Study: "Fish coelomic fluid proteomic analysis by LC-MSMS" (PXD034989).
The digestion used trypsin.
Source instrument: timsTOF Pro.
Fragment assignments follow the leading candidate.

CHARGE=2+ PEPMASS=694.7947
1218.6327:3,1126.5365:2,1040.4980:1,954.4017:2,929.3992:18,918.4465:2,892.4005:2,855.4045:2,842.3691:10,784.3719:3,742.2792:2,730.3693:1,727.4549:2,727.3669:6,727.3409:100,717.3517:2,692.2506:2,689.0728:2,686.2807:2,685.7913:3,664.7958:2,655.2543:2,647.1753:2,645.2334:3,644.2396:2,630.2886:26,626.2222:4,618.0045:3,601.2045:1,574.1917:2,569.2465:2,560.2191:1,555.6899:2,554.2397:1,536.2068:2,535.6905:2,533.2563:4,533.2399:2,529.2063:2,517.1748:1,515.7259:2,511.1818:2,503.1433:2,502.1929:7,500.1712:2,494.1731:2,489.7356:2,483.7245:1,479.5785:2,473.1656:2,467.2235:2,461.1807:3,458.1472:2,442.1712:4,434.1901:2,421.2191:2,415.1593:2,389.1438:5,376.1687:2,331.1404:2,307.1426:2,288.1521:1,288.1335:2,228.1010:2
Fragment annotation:
- y6, 727.3409
- y5, 630.2886
- y8, 929.3992
- y7, 842.3691
- WSD internal, 389.1438
- b4-H2O, 442.1712
- parent-H2O++, 685.7913
- b5-H2O, 529.2063
- y4, 533.2399
- y2, 307.1426
- TW internal, 288.1335
- parent-NH3++, 686.2807
Plausible peptides:
1) DGTWSDPPPEC[Carbamidomethyl]K (prob. 0.99)
Mods: carbamidomethylation on C11
Molecular formula: C59H85N15O22S
Calculated mass: 1387.5714 Da
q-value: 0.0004
Neutral mass: 1387.575 Da